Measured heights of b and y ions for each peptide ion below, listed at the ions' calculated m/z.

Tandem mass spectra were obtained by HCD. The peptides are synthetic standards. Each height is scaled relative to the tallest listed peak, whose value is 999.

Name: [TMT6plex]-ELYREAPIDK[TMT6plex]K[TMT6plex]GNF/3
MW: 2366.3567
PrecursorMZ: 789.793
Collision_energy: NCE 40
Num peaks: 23
166.086 70 y1
359.213 649 b1
396.234 190 b4^2+
460.756 170 b5^2+
472.297 450 b2
496.274 100 b6^2+
526.337 569 y5^2+
544.801 100 b7^2+
583.850 60 y6^2+
635.360 250 b3
658.856 749 b9^2+
688.919 130 y8^2+
694.409 250 y4
724.437 70 y9^2+
791.461 140 b4
837.485 80 b10^2+
920.504 190 b5
991.541 120 b6
1005.083 80 y13^2+
1051.666 350 y5
1088.594 140 b7
1316.705 999 b9
1376.830 100 y8

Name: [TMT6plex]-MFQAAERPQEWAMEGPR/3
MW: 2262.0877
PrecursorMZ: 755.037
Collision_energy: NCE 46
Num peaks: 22
165.100 200 y3^2+
175.119 999 y1
272.172 160 y2
295.142 80 y5^2+
329.193 889 y3
361.211 699 b1
458.236 70 y4
508.279 539 b2
532.281 60 b7^2+
636.338 719 b3
644.837 50 b9^2+
660.313 210 y6
707.375 450 b4
709.358 190 b10^2+
778.412 210 b5
802.398 60 b11^2+
846.393 210 y7
878.415 30 y15^2+
907.455 160 b6
975.435 100 y8
1103.494 50 y9
1200.547 250 y10

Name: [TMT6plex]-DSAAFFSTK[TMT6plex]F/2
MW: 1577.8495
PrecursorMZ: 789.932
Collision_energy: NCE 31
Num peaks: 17
345.197 619 b1
432.229 350 b2
503.266 579 b3
523.344 300 y2
574.303 789 b4
624.392 300 y3
707.393 999 b9^2+
711.424 649 y4
721.372 849 b5
858.492 669 y5
868.440 599 b6
955.472 250 b7
1005.561 649 y6
1056.520 170 b8
1076.598 480 y7
1147.635 260 y8
1234.667 529 y9

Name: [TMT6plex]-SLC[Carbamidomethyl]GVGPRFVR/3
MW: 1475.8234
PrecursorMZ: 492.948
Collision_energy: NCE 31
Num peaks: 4
175.119 749 y1
602.329 250 b9^2+
647.338 999 b4
651.863 749 b10^2+

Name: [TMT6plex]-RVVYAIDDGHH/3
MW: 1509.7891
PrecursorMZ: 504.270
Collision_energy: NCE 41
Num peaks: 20
156.077 999 y1
193.639 40 b1^2+
243.174 10 b2^2+
292.708 20 b3^2+
350.157 10 y3
374.239 50 b4^2+
386.271 40 b1
409.758 90 b5^2+
466.300 40 b6^2+
523.813 120 b7^2+
580.211 10 y5
581.327 150 b8^2+
584.408 20 b3
609.838 60 b9^2+
678.367 10 b10^2+
747.471 30 b4
818.509 50 b5
1046.620 30 b7
1161.646 60 b8
1218.668 40 b9

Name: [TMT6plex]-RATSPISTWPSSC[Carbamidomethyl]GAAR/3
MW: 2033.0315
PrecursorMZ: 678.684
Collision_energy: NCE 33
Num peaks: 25
175.119 40 y1
323.198 30 b4^2+
371.724 30 b5^2+
374.215 20 y4
403.185 340 y8^2+
428.266 120 b6^2+
471.782 140 b7^2+
496.224 60 y9^2+
522.306 410 b8^2+
534.245 30 y5
615.346 330 b9^2+
621.277 80 y6
645.388 10 b4
707.388 20 b11^2+
708.309 160 y7
805.362 999 y8
855.525 40 b6
894.949 10 b15^2+
930.467 10 b16^2+
942.557 30 b7
991.441 70 y9
1043.605 140 b8
1092.489 30 y10
1179.521 40 y11
1229.684 50 b9

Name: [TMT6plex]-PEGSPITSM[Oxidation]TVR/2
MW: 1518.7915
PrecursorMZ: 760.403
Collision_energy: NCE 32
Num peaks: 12
175.119 999 y1
274.187 230 y2
375.235 100 y3
456.266 889 b2
513.287 220 b3
600.319 729 b4
810.456 729 b6
911.504 450 b7
920.487 210 y8
998.536 430 b8
1064.541 300 y10
1345.687 280 b11

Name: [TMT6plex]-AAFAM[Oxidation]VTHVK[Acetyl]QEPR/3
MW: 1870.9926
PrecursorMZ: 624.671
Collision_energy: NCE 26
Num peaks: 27
175.119 40 y1
272.172 999 y2
301.207 30 b1
372.244 20 b2
399.727 20 y6^2+
401.214 30 y3
468.257 240 y7^2+
518.780 160 y8^2+
529.273 140 y4
537.784 240 b8^2+
568.315 30 y9^2+
587.318 180 b9^2+
590.350 120 b4
641.832 10 y10^2+
672.371 180 b10^2+
677.351 10 y11^2+
699.378 300 y5
736.400 100 b11^2+
737.385 130 b5
786.404 20 y13^2+
798.447 230 y6
800.921 679 b12^2+
836.454 50 b6
935.506 150 y7
937.501 80 b7
1036.553 70 y8
1135.622 10 y9